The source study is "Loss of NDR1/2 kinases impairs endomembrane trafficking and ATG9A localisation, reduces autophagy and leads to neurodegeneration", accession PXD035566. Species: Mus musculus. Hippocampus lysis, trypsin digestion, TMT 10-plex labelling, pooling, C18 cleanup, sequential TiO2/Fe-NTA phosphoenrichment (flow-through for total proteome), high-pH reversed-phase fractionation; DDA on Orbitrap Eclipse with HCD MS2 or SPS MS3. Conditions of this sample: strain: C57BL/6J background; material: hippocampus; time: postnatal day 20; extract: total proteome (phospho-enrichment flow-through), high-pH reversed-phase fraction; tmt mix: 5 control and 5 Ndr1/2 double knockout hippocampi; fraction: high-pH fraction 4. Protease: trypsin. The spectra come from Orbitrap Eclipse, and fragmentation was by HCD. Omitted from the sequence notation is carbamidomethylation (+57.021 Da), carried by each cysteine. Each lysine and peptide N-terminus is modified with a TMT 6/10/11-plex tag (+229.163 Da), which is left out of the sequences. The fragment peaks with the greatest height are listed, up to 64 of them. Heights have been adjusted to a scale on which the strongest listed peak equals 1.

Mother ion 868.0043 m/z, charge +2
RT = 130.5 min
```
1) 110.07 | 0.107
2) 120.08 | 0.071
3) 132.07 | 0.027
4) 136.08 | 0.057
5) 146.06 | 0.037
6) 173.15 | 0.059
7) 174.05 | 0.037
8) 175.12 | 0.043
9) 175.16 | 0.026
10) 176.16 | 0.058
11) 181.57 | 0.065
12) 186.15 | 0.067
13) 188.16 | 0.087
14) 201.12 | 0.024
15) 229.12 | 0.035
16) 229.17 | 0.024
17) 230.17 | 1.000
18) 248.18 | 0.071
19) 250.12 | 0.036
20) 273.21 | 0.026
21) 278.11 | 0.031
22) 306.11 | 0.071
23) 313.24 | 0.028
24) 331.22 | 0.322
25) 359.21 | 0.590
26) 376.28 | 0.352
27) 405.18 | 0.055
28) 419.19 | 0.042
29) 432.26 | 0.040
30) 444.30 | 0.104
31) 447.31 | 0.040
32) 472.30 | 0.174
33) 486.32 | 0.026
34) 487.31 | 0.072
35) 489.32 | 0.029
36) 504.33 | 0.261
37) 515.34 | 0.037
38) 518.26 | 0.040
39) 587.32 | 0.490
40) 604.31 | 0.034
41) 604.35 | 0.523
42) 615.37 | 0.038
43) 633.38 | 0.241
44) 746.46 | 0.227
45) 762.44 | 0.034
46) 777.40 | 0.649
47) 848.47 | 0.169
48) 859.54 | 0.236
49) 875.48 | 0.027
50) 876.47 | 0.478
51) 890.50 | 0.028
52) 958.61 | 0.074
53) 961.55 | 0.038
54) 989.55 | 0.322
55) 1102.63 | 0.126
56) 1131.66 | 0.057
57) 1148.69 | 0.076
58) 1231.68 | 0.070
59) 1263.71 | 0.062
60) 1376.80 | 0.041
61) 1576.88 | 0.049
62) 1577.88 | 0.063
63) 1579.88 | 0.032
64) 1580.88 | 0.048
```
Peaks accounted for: 230.17 -> intact tag, 777.40 -> b4+, 359.21 -> b1+, 587.32 -> b3+, 876.47 -> b5+, 376.28 -> y1+, 989.55 -> b6+, 331.22 -> a1+, 504.33 -> y2+, 633.38 -> y3+, 859.54 -> y5+, 746.46 -> y4+, 472.30 -> b2+, 848.47 -> a5+, 1102.63 -> b7+, 444.30 -> a2+, 1148.69 -> y7+, 958.61 -> y6+, 487.31 -> y2-NH3+, 306.11 -> DW[+3.9949] internal, 1231.68 -> b8+, 1263.71 -> y8+, 1131.66 -> y7-NH3+, 405.18 -> DW[+3.9949]V internal, 419.19 -> IDW[+3.9949] internal, 1376.80 -> y9+, 518.26 -> IDW[+3.9949]V internal, 615.37 -> y3-H2O+, 961.55 -> a6+, 229.12 -> ID internal, 278.11 -> DW[+3.9949]-CO internal, 486.32 -> y2-H2O+, 201.12 -> ID-CO internal
Best hit: EIDW[+3.9949]VLLEQK
Confidence: 0.90
Not ruled out: n/a
Modifications: oxidation to kynurenine on W4
Formula: C74[13C]8H133N15[15N]2O23
Error: -1.7 ppm
Explained intensity: 78%
Bond coverage: 9 of 9
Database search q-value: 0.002
From protein: Protein kinase C epsilon type (Prkce, P16054)
Residues: 670-679